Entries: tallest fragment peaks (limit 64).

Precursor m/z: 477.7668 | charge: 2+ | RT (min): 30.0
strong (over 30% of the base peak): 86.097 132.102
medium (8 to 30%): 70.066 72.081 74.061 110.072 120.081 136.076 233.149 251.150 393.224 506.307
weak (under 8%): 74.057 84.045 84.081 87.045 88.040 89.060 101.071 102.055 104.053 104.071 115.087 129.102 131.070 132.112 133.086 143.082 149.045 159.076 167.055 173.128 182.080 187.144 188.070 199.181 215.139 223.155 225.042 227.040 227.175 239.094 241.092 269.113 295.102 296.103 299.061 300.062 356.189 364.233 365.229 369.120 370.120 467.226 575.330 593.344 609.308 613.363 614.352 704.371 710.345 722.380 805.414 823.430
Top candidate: AAIHISETL
Match confidence: 0.99
Lower-ranked matches: none
Molecular formula: C42H71N11O14 | Monoisotopic mass: 953.5182 Da | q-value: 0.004 | Source protein: Band 4.1-like protein 3 (EPB41L3, Q9Y2J2) | Location: 932-940 | Organism: Homo sapiens | Observed mass: 953.519 Da | Order not shown by the fragments: I3-H4
Assigned peaks:
- immonium L/I, 86.097
- y1, 132.102
- immonium T, 74.061
- b4, 393.224
- immonium H, 110.072
- y2, 233.149
- b5, 506.307
- int. IH, 251.150
- a2, 115.087
- b7, 722.380
- b2, 143.082
- a4, 365.229
- b7-H2O, 704.371
- immonium E, 102.055
- b6, 593.344
- b8-H2O, 805.414
- immonium E-H2O, 84.045
- y2-H2O, 215.139
- b8, 823.430
- int. IH-CO, 223.155
- int. IHI, 364.233
- b6-H2O, 575.330
- int. HISE, 467.226

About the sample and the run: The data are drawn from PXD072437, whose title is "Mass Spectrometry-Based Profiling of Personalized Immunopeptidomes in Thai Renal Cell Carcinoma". Derived from Homo sapiens. Sample conditions: material: kidney tumour tissue; clinical group: renal cell carcinoma; extract: HLA class I immunopeptides (W6/32 immunoprecipitation); fraction: 3. The workflow contained no protease digestion step. The instrument used was Q Exactive HF.